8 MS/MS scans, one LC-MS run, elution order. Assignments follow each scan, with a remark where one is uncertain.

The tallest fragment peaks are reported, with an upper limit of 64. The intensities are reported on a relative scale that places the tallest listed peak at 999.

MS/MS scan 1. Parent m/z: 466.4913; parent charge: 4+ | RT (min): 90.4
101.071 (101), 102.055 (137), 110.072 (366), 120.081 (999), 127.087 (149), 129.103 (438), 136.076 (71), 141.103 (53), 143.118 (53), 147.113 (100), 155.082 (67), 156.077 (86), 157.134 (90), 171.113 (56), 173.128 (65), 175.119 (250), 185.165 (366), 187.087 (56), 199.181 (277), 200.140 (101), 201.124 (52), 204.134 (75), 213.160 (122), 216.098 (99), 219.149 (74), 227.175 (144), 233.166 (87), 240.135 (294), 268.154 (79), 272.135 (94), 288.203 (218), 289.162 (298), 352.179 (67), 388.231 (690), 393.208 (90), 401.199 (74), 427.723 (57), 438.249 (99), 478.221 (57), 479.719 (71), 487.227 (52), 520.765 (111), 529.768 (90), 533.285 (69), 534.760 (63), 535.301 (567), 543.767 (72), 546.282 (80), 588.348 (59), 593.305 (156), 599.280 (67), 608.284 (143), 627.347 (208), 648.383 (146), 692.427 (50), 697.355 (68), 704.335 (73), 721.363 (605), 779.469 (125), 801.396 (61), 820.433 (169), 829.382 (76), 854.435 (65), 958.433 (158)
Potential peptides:
#1 EKPEC[Carbamidomethyl]K[Carbamidomethyl]SGIELFVNR (prob. 0.60)
#2 EKPE[Carbamidomethyl]C[Carbamidomethyl]KSGIELFVNR (prob. 0.05)
#3 EK[Carbamidomethyl]PEC[Carbamidomethyl]KSGIELFVNR (prob. 0.05)
The fragments leave the site open.
Explained peaks (first sequence):
101.071 101 unknown
102.055 137 a1
110.072 366 unknown
120.081 999 immonium F
127.087 149 unknown
129.103 438 unknown
136.076 71 unknown
141.103 53 unknown
143.118 53 internal-GI-CO
147.113 100 unknown
155.082 67 unknown
156.077 86 unknown
157.134 90 unknown
171.113 56 internal-GI
173.128 65 unknown
175.119 250 y1
185.165 366 unknown
187.087 56 unknown
199.181 277 unknown
200.140 101 unknown
201.124 52 unknown
204.134 75 unknown
213.160 122 unknown
216.098 99 unknown
219.149 74 unknown
227.175 144 unknown
233.166 87 unknown
240.135 294 b2-H2O
268.154 79 y4(2+)
272.135 94 y2-NH3
288.203 218 unknown
289.162 298 y2
352.179 67 unknown
388.231 690 y3
393.208 90 unknown
401.199 74 unknown
427.723 57 unknown
438.249 99 unknown
478.221 57 b8-H2O(2+)
479.719 71 unknown
487.227 52 b8(2+)
520.765 111 unknown
529.768 90 unknown
533.285 69 unknown
534.760 63 b9-H2O(2+)
535.301 567 y4
543.767 72 b9(2+)
546.282 80 unknown
588.348 59 unknown
593.305 156 unknown
599.280 67 b10-H2O(2+)
608.284 143 b10(2+)
627.347 208 unknown
648.383 146 y5
692.427 50 unknown
697.355 68 unknown
704.335 73 unknown
721.363 605 unknown
779.469 125 unknown
801.396 61 a6
820.433 169 unknown
829.382 76 b6
854.435 65 unknown
958.433 158 unknown

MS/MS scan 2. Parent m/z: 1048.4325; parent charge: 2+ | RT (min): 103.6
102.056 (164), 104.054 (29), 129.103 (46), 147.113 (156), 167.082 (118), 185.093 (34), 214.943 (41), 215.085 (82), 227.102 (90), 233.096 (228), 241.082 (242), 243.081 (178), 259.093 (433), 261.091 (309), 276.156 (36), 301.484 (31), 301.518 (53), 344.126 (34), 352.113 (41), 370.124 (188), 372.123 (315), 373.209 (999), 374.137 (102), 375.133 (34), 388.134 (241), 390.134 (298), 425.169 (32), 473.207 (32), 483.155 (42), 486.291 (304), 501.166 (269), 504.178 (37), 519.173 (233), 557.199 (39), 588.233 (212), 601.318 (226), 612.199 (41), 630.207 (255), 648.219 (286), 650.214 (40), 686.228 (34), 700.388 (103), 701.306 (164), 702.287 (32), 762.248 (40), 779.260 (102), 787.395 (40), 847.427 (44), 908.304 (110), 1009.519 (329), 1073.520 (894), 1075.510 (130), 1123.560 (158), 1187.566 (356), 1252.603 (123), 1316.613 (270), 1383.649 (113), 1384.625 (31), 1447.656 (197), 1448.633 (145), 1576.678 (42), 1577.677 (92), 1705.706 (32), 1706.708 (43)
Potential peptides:
#1 EMEEEMENPEM[Oxidation]VDLPEK selected as M+1 (prob. 0.99)
Explained peaks:
102.056 164 a1
104.054 29 immonium M
129.103 46 y1-H2O
147.113 156 y1
167.082 118 unknown
185.093 34 unknown
214.943 41 unknown
215.085 82 unknown
227.102 90 internal-PE
233.096 228 a2
241.082 242 internal-EE-H2O
243.081 178 b2-H2O
259.093 433 internal-EE
261.091 309 b2
276.156 36 y2
301.484 31 unknown
301.518 53 unknown
344.126 34 unknown
352.113 41 unknown
370.124 188 internal-EEE-H2O
372.123 315 b3-H2O
373.209 999 y3
374.137 102 internal-PEM[Oxidation]
375.133 34 internal-MEN
388.134 241 internal-EEE
390.134 298 b3
425.169 32 unknown
473.207 32 internal-PEM[Oxidation]V
483.155 42 unknown
486.291 304 y4
501.166 269 b4-H2O
504.178 37 internal-EMEN
519.173 233 b4
557.199 39 unknown
588.233 212 internal-PEM[Oxidation]VD
601.318 226 y5
612.199 41 unknown
630.207 255 b5-H2O
648.219 286 b5
650.214 40 unknown
686.228 34 unknown
700.388 103 y6
701.306 164 unknown
702.287 32 unknown
762.248 40 unknown
779.260 102 b6
787.395 40 unknown
847.427 44 y7
908.304 110 b7
1009.519 329 y9-CH4SO
1073.520 894 y9
1075.510 130 unknown
1123.560 158 y10-CH4SO
1187.566 356 y10
1252.603 123 y11-CH4SO
1316.613 270 y11
1383.649 113 y12-CH4SO
1384.625 31 unknown
1447.656 197 y12
1448.633 145 unknown
1576.678 42 y13
1577.677 92 y13 isotope
1705.706 32 unknown
1706.708 43 unknown

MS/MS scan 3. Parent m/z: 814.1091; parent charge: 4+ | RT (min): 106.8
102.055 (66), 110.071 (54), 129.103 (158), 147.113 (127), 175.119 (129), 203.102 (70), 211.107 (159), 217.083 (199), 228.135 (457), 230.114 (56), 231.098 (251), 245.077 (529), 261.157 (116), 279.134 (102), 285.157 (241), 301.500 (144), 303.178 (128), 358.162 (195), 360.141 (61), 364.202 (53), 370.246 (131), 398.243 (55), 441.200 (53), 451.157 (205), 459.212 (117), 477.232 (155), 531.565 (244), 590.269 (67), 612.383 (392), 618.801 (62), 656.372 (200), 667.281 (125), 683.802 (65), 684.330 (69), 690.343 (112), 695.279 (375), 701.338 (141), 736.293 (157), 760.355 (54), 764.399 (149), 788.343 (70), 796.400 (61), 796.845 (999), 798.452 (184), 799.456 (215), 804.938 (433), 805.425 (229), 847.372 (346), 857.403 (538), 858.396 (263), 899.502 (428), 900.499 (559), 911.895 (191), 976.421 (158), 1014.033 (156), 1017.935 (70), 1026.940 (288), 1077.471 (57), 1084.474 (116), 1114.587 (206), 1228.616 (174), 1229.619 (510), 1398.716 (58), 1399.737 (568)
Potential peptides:
#1 DELTELDQSAVTEETPEGEEH[Carbamidomethyl]PPADSENK (prob. 0.50)
#2 DELTELDQSAVTEETPEGEE[Carbamidomethyl]HPPADSENK (prob. 0.10)
#3 DELTELDQSAVTEETPEGE[Carbamidomethyl]EHPPADSENK (prob. 0.10)
The fragments leave the site open.
Explained peaks (first sequence):
102.055 66 immonium E
110.071 54 immonium H
129.103 158 y1-H2O
147.113 127 y1
175.119 129 unknown
203.102 70 unknown
211.107 159 unknown
217.083 199 a2
228.135 457 unknown
230.114 56 y4-H2O(2+)
231.098 251 unknown
245.077 529 b2
261.157 116 y2
279.134 102 unknown
285.157 241 unknown
301.500 144 unknown
303.178 128 unknown
358.162 195 b3
360.141 61 internal-TEE
364.202 53 unknown
370.246 131 unknown
398.243 55 unknown
441.200 53 b4-H2O
451.157 205 unknown
459.212 117 b4
477.232 155 y4
531.565 244 y14(3+)
590.269 67 unknown
612.383 392 unknown
618.801 62 unknown
656.372 200 unknown
667.281 125 unknown
683.802 65 y12(2+)
684.330 69 unknown
690.343 112 unknown
695.279 375 unknown
701.338 141 b6
736.293 157 internal-PEGEEH[Carbamidomethyl]
760.355 54 y7
764.399 149 unknown
788.343 70 y14-NH3(2+)
796.400 61 unknown
796.845 999 y14(2+)
798.452 184 unknown
799.456 215 unknown
804.938 433 unknown
805.425 229 unknown
847.372 346 y15(2+)
857.403 538 y8
858.396 263 unknown
899.502 428 unknown
900.499 559 unknown
911.895 191 y16(2+)
976.421 158 y17(2+)
1014.033 156 unknown
1017.935 70 y18-H2O(2+)
1026.940 288 y18(2+)
1077.471 57 unknown
1084.474 116 b10-H2O
1114.587 206 unknown
1228.616 174 unknown
1229.619 510 unknown
1398.716 58 unknown
1399.737 568 unknown

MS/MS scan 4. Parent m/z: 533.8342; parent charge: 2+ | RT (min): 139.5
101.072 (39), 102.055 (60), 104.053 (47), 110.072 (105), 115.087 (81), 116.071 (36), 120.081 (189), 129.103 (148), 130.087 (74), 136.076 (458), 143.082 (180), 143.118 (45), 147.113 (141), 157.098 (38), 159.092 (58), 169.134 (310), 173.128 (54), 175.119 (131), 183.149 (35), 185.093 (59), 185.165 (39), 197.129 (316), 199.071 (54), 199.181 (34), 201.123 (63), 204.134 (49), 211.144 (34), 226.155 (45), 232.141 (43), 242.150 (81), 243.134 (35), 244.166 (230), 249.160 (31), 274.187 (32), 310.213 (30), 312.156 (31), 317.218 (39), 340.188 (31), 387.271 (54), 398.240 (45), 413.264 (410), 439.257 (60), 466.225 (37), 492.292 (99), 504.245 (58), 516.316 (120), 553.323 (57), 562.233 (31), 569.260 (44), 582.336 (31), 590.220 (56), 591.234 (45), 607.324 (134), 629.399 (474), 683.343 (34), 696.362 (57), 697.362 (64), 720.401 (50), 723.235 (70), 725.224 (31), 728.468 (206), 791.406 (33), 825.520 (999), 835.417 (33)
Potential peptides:
#1 AAVPVIELVR (prob. 0.99)
Explained peaks:
101.072 39 unknown
102.055 60 immonium E
104.053 47 unknown
110.072 105 unknown
115.087 81 a2
116.071 36 unknown
120.081 189 unknown
129.103 148 unknown
130.087 74 unknown
136.076 458 unknown
143.082 180 b2
143.118 45 unknown
147.113 141 unknown
157.098 38 unknown
159.092 58 unknown
169.134 310 internal-VP-CO
173.128 54 unknown
175.119 131 y1
183.149 35 unknown
185.093 59 unknown
185.165 39 unknown
197.129 316 internal-VP
199.071 54 unknown
199.181 34 unknown
201.123 63 unknown
204.134 49 unknown
211.144 34 unknown
226.155 45 unknown
232.141 43 unknown
242.150 81 b3
243.134 35 internal-IE
244.166 230 unknown
249.160 31 unknown
274.187 32 y2
310.213 30 internal-PVI
312.156 31 unknown
317.218 39 unknown
340.188 31 unknown
387.271 54 y3
398.240 45 unknown
413.264 410 y7(2+)
439.257 60 internal-PVIE
466.225 37 unknown
492.292 99 unknown
504.245 58 unknown
516.316 120 y4
553.323 57 unknown
562.233 31 unknown
569.260 44 unknown
582.336 31 unknown
590.220 56 unknown
591.234 45 unknown
607.324 134 unknown
629.399 474 y5
683.343 34 unknown
696.362 57 unknown
697.362 64 unknown
720.401 50 unknown
723.235 70 unknown
725.224 31 unknown
728.468 206 y6
791.406 33 unknown
825.520 999 y7
835.417 33 unknown

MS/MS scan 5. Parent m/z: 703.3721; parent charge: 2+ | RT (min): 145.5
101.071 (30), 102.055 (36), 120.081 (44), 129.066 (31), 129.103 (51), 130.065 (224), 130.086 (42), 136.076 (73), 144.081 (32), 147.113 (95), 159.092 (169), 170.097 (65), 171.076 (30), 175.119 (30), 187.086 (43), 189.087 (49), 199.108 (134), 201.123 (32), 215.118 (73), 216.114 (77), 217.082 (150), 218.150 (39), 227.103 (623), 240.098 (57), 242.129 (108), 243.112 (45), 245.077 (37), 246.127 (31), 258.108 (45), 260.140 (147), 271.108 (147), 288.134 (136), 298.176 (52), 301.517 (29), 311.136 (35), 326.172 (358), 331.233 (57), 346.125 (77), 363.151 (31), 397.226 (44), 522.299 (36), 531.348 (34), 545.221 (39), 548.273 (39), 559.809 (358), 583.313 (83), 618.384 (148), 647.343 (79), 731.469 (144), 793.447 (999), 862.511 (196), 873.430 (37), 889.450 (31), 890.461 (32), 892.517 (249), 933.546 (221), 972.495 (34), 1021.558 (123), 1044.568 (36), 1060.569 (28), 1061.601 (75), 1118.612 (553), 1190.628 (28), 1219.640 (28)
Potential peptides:
#1 WTPEVPLSSYVK (prob. 0.99)
Explained peaks:
101.071 30 unknown
102.055 36 immonium E
120.081 44 unknown
129.066 31 unknown
129.103 51 y1-H2O
130.065 224 unknown
130.086 42 y1-NH3
136.076 73 immonium Y
144.081 32 unknown
147.113 95 y1
159.092 169 immonium W
170.097 65 unknown
171.076 30 unknown
175.119 30 unknown
187.086 43 unknown
189.087 49 unknown
199.108 134 internal-TP
201.123 32 internal-LS
215.118 73 unknown
216.114 77 unknown
217.082 150 unknown
218.150 39 unknown
227.103 623 internal-PE
240.098 57 unknown
242.129 108 unknown
243.112 45 unknown
245.077 37 unknown
246.127 31 unknown
258.108 45 unknown
260.140 147 a2
271.108 147 unknown
288.134 136 b2
298.176 52 internal-PLS
301.517 29 unknown
311.136 35 unknown
326.172 358 internal-PEV
331.233 57 unknown
346.125 77 unknown
363.151 31 unknown
397.226 44 y7(2+)
522.299 36 unknown
531.348 34 unknown
545.221 39 unknown
548.273 39 internal-PLSSY
559.809 358 y10(2+)
583.313 83 y5
618.384 148 unknown
647.343 79 internal-PLSSYV
731.469 144 unknown
793.447 999 y7
862.511 196 unknown
873.430 37 unknown
889.450 31 unknown
890.461 32 unknown
892.517 249 y8
933.546 221 unknown
972.495 34 unknown
1021.558 123 y9
1044.568 36 unknown
1060.569 28 unknown
1061.601 75 unknown
1118.612 553 y10
1190.628 28 unknown
1219.640 28 unknown

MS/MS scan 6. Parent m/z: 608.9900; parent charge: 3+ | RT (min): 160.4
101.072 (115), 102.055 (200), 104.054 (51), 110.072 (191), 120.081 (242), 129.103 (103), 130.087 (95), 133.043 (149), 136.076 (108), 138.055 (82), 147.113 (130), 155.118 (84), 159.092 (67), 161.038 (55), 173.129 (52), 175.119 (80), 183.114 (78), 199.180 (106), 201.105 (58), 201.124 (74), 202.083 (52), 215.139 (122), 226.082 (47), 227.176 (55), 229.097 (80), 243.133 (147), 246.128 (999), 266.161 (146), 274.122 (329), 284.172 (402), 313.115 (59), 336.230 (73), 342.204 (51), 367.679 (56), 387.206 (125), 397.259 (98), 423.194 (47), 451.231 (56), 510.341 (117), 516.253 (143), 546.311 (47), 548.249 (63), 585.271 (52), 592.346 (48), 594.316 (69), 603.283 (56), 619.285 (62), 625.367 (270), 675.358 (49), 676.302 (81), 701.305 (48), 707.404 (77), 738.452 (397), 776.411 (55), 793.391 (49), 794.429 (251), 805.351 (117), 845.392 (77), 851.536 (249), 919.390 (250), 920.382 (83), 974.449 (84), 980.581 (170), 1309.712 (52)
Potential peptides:
#1 C[Carbamidomethyl]ILESNQEILDLIHK (prob. 0.99)
Explained peaks:
101.072 115 immonium Q
102.055 200 immonium E
104.054 51 unknown
110.072 191 immonium H
120.081 242 unknown
129.103 103 y1-H2O
130.087 95 y1-NH3
133.043 149 a1
136.076 108 unknown
138.055 82 unknown
147.113 130 y1
155.118 84 unknown
159.092 67 unknown
161.038 55 unknown
173.129 52 unknown
175.119 80 unknown
183.114 78 unknown
199.180 106 internal-IL-CO
201.105 58 unknown
201.124 74 unknown
202.083 52 internal-SN
215.139 122 internal-LE-CO
226.082 47 unknown
227.176 55 internal-IL
229.097 80 unknown
243.133 147 internal-LE
246.128 999 a2
266.161 146 y2-H2O
274.122 329 b2
284.172 402 y2
313.115 59 unknown
336.230 73 unknown
342.204 51 internal-ILD
367.679 56 unknown
387.206 125 b3
397.259 98 y3
423.194 47 unknown
451.231 56 unknown
510.341 117 y4
516.253 143 b4
546.311 47 y9-NH3(2+)
548.249 63 unknown
585.271 52 b5-H2O
592.346 48 unknown
594.316 69 unknown
603.283 56 b5
619.285 62 unknown
625.367 270 y5
675.358 49 unknown
676.302 81 unknown
701.305 48 unknown
707.404 77 unknown
738.452 397 y6
776.411 55 unknown
793.391 49 unknown
794.429 251 unknown
805.351 117 unknown
845.392 77 b7
851.536 249 y7
919.390 250 unknown
920.382 83 unknown
974.449 84 unknown
980.581 170 y8
1309.712 52 y11

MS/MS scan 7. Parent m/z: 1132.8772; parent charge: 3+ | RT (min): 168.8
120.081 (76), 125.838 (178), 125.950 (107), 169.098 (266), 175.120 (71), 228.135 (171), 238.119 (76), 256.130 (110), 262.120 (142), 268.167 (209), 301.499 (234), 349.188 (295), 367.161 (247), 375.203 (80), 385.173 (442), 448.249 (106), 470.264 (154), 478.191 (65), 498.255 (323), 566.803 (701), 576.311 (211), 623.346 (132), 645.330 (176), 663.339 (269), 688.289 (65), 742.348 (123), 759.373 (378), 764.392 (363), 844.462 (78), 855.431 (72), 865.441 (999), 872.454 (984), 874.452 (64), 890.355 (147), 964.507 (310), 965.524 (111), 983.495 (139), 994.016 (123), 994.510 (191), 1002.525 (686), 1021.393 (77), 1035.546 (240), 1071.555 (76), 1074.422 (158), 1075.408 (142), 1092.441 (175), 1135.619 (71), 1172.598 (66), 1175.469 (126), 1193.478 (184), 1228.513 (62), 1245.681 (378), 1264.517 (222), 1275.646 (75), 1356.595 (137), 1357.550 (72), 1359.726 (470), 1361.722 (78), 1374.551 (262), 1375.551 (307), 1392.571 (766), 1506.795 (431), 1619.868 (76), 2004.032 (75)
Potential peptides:
#1 LNSSGGGDSDMATAQPGTEIFNLPAVTTSGAVSSR selected as M+1 (prob. 0.99)
Explained peaks:
120.081 76 immonium F
125.838 178 unknown
125.950 107 unknown
169.098 266 internal-PA
175.120 71 y1
228.135 171 b2
238.119 76 internal-PGT-H2O
256.130 110 internal-PGT
262.120 142 internal-FN
268.167 209 internal-PAV
301.499 234 unknown
349.188 295 y3
367.161 247 unknown
375.203 80 internal-IFN
385.173 442 b4-NH3
448.249 106 y4
470.264 154 internal-PAVTT
478.191 65 unknown
498.255 323 internal-PGTEI
566.803 701 y12(2+)
576.311 211 y6
623.346 132 y13(2+)
645.330 176 y7-H2O
663.339 269 y7
688.289 65 b8
742.348 123 unknown
759.373 378 unknown
764.392 363 y8
844.462 78 unknown
855.431 72 unknown
865.441 999 y9
872.454 984 unknown
874.452 64 unknown
890.355 147 b10
964.507 310 y10
965.524 111 unknown
983.495 139 unknown
994.016 123 y20-NH3(2+)
994.510 191 y20-NH3(2+) isotope
1002.525 686 y20(2+)
1021.393 77 b11
1035.546 240 y11
1071.555 76 unknown
1074.422 158 b12-H2O
1075.408 142 b12-NH3
1092.441 175 unknown
1135.619 71 unknown
1172.598 66 unknown
1175.469 126 b13-H2O
1193.478 184 b13
1228.513 62 unknown
1245.681 378 y13
1264.517 222 b14
1275.646 75 unknown
1356.595 137 unknown
1357.550 72 unknown
1359.726 470 y14
1361.722 78 unknown
1374.551 262 b15-H2O
1375.551 307 b15-NH3
1392.571 766 b15
1506.795 431 y15
1619.868 76 y16
2004.032 75 y20

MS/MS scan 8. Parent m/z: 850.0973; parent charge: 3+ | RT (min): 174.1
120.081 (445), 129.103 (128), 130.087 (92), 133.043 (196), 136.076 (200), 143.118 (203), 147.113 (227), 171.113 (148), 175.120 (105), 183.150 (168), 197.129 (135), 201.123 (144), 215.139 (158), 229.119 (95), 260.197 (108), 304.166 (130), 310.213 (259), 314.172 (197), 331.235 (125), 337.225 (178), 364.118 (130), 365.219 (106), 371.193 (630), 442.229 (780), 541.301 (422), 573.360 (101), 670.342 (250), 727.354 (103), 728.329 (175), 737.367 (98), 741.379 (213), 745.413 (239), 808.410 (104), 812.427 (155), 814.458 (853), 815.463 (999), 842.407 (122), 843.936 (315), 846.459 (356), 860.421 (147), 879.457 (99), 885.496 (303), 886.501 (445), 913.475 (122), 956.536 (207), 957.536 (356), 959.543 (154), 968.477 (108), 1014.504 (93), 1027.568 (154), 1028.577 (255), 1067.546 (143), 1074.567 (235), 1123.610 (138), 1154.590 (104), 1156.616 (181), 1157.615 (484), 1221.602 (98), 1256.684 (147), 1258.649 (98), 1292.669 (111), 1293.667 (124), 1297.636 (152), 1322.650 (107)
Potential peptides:
#1 LTLVC[Carbamidomethyl]DSAPGPITM[Oxidation]DLTGDLEALK selected as M+2 (prob. 0.99)
Explained peaks:
120.081 445 unknown
129.103 128 y1-H2O
130.087 92 y1-NH3
133.043 196 immonium C(cam)
136.076 200 unknown
143.118 203 unknown
147.113 227 y1
171.113 148 unknown
175.120 105 unknown
183.150 168 unknown
197.129 135 b2-H2O
201.123 144 unknown
215.139 158 b2
229.119 95 unknown
260.197 108 y2
304.166 130 unknown
310.213 259 b3-H2O
314.172 197 internal-LEA
331.235 125 y3
337.225 178 unknown
364.118 130 internal-TM[Oxidation]D
365.219 106 internal-PGPI
371.193 630 unknown
442.229 780 unknown
541.301 422 unknown
573.360 101 y5
670.342 250 unknown
727.354 103 unknown
728.329 175 unknown
737.367 98 unknown
741.379 213 unknown
745.413 239 y7
808.410 104 unknown
812.427 155 unknown
814.458 853 unknown
815.463 999 unknown
842.407 122 b8-H2O
843.936 315 y16(2+)
846.459 356 y8
860.421 147 b8
879.457 99 y17(2+)
885.496 303 unknown
886.501 445 unknown
913.475 122 unknown
956.536 207 unknown
957.536 356 unknown
959.543 154 y9
968.477 108 unknown
1014.504 93 b10
1027.568 154 unknown
1028.577 255 unknown
1067.546 143 unknown
1074.567 235 y10
1123.610 138 unknown
1154.590 104 unknown
1156.616 181 unknown
1157.615 484 y11-CH4SO
1221.602 98 y11
1256.684 147 unknown
1258.649 98 y12-CH4SO
1292.669 111 unknown
1293.667 124 unknown
1297.636 152 unknown
1322.650 107 y12

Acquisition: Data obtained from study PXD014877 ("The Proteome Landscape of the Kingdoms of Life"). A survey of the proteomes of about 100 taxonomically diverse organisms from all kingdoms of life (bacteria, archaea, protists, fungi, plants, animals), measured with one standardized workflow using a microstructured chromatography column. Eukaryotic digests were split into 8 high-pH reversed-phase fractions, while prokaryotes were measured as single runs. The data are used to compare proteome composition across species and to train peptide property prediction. The sample: organism: Gallus gallus; fraction: high-pH fraction 7. Protease used: trypsin. Instrument: Q Exactive; fragmentation: HCD.